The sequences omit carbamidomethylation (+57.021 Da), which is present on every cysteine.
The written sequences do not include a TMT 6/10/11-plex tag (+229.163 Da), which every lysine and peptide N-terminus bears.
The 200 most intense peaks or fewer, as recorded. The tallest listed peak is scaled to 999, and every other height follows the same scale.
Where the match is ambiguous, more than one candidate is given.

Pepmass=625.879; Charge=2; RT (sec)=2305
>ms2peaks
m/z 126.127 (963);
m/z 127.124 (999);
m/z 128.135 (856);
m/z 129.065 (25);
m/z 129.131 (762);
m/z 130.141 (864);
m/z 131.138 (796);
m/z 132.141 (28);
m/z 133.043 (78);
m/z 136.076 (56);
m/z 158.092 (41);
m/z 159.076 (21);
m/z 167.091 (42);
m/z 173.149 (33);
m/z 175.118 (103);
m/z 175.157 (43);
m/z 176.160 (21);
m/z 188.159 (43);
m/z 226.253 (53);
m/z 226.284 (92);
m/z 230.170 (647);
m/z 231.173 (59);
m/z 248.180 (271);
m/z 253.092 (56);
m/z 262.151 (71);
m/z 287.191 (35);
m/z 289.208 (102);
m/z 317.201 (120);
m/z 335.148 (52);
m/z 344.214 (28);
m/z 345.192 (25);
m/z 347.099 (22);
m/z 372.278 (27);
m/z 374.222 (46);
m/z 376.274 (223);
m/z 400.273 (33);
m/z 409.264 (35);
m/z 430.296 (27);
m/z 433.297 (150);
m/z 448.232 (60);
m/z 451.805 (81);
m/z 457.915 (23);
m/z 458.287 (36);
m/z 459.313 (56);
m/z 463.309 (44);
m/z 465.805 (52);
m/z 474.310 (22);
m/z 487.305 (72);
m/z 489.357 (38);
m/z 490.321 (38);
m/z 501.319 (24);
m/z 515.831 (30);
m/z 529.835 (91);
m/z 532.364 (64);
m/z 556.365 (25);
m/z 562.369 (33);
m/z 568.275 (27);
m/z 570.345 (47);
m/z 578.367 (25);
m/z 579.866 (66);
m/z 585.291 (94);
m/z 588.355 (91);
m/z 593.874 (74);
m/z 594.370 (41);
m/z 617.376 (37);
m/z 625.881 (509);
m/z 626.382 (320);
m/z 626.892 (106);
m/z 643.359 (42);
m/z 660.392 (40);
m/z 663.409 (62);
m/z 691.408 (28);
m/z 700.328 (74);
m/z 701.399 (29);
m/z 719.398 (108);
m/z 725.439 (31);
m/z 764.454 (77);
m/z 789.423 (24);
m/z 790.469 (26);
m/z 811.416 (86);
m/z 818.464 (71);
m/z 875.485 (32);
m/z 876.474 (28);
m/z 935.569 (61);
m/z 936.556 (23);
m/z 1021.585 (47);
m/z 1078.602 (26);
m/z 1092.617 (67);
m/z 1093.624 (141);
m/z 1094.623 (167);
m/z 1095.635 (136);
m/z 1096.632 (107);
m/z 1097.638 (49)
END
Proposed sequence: SGLTMVGK 99%
Chemical formula: C49[13C]8H101N11[15N]2O15S
Theoretical neutral mass: 1249.7470 Da
Explained intensity: 70%
Bonds covered: 7 of 7
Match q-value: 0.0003
Protein match: BCAS3 microtubule associated cell migration factor (BCAS3, Q9H6U6)
Location: 278-285
Protein's organism: Homo sapiens
Observed mass: 1249.743 Da
Residues the ladder does not order: none
Annotation:
- 126.13: reporter
- 127.12: reporter
- 128.14: reporter
- 129.13: reporter
- 130.14: reporter
- 131.14: reporter
- 132.14: reporter M+1
- 230.17: whole tag
- 231.17: whole tag M+1
- 289.21: a1+
- 317.20: b1+
- 374.22: b2+
- 376.27: y1+
- 433.30: y2+
- 459.31: a3+
- 487.31: b3+
- 532.36: y3+
- 570.35: b4-H2O+
- 588.36: b4+
- 617.38: parent-NH3++
- 625.88: parent++
- 626.38: parent++ M+1
- 663.41: y4+
- 719.40: b5+
- 764.45: y5+
- 790.47: a6+
- 818.46: b6+
- 875.49: b7+

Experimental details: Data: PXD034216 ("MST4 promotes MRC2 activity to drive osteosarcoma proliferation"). The sample was prepared from Homo sapiens. Conditions of this sample: strain: SaOS-2; material: osteosarcoma cells; tmt mix: MST4 overexpression and empty vector control, three replicates each. Digested with trypsin. The instrument in this experiment was Orbitrap Fusion; ions were fragmented by HCD.